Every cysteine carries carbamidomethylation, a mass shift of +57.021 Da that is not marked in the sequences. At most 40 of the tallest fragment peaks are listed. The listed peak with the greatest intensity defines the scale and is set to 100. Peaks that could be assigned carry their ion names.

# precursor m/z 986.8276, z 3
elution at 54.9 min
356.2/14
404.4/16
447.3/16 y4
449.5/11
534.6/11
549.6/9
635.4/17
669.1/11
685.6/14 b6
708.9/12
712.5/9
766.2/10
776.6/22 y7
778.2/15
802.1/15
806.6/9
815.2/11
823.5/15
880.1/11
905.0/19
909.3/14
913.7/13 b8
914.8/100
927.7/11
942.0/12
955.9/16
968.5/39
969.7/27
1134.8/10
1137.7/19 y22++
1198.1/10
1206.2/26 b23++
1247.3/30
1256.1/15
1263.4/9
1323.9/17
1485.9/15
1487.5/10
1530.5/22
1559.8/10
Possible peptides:
1. VVPFELPMGEGEAMNGVVNIVDLTGSQR (prob. 0.60)
Measured neutral mass: 2957.461 Da

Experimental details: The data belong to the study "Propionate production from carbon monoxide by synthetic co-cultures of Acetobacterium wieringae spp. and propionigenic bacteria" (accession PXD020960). The study's record names Acetobacterium wieringae and Anaerotignum neopropionicum DSM 3847. Conditions of this sample: strain: Acetobacterium wieringae strain JM + Anaerotignum neopropionicum DSM 3847; material: cell pellet; treatment: carbon monoxide with 20 mM acetate; medium: basal medium with 1 mM formate, 0.1 g/L yeast extract, 20 mM acetate, CO/N2/CO2 (50:30:20) headspace; time: day 15; extract: SDS lysate, in-gel trypsin digest; fraction: gel slice 2. The proteins were cleaved with trypsin. These are CID spectra acquired on LTQ Orbitrap. The fragment scans are low resolution (about ±0.5 m/z).